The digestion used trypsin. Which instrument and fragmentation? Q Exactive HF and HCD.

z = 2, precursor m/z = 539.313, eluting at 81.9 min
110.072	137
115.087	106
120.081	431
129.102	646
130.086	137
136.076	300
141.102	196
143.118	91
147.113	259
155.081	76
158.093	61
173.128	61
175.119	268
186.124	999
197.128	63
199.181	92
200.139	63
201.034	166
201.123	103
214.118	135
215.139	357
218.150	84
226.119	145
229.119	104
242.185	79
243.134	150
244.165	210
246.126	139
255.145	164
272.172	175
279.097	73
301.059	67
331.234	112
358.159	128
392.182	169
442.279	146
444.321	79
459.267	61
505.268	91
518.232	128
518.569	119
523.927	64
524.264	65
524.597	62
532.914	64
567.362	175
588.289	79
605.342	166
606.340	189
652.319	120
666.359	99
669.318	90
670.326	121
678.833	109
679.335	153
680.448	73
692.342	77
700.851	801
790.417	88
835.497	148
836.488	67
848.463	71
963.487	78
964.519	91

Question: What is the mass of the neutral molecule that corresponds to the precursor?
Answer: The expression (m/z − 1.00728) × 2 evaluates to 1076.611 Da.

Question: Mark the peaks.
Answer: 129.102 -> y1-H2O, 215.139 -> a2, 136.076 -> immonium Y, 147.113 -> y1, 243.134 -> b2, 835.497 -> y7, 130.086 -> y1-NH3, 358.159 -> b3, 331.234 -> y3, 201.123 -> y2-NH3, 218.150 -> y2, 444.321 -> y4, 200.139 -> y2-H2O

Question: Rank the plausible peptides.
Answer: LEDYIILAK
ID confidence: almost certain, 99%

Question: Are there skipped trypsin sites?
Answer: No missed sites.

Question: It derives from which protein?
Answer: REST corepressor (GEV33_010143, A0A8J6LA31), residues 85 to 93.

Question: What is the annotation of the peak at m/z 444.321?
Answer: The ion y4 accounts for m/z 444.321: the last 4 residues (ILAK), charge 1+.

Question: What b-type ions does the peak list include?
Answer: b2 and b3.